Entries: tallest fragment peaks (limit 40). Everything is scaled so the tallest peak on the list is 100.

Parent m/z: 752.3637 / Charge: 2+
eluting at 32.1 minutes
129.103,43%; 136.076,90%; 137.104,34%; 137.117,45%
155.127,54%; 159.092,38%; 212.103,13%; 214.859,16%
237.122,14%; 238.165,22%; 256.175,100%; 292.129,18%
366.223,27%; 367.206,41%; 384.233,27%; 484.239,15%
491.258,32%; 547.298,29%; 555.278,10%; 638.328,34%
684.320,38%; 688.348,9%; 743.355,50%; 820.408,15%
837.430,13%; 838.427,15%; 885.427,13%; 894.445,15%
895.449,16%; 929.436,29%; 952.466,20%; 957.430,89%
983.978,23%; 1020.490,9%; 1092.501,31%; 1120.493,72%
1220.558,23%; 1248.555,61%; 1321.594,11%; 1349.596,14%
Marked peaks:
155.127: y1
256.175: y2
384.233: y3
547.298: y4
820.408: y6
1020.490: y8
484.239: b4
555.278: b5
684.320: b6
957.430: b8
1120.493: b9
1248.555: b10
1349.596: b11
137.117: y1-H2O
238.165: y2-H2O
366.223: y3-H2O
367.206: y3-NH3
237.122: b2-NH3
929.436: a8
1092.501: a9
1220.558: a10
743.355: precursor-H2O^2+
292.129: int YQ
136.076: imm. Y
159.092: imm. W
Candidates:
#1 SR[Label:13C(6)15N(4)]TEAESWYQTK[Label:13C(6)15N(2)] 99%
Elemental formula: C52[13C]12H96N12[15N]6O23; Monoisotopic mass: 1502.7120 Da; Precursor mass error: +0.5 ppm; Matched intensity: 76%; Backbone bonds with an ion: 7 of 11; Observed mass: 1502.713 Da

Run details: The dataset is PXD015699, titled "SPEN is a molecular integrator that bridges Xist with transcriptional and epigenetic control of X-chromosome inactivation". Biological source: Mus musculus. Sample details: material: nuclear extract; extract: GFP-trap immunoprecipitate. The proteins were cleaved with trypsin. Fragmentation by HCD; spectra measured on Q Exactive HF-X.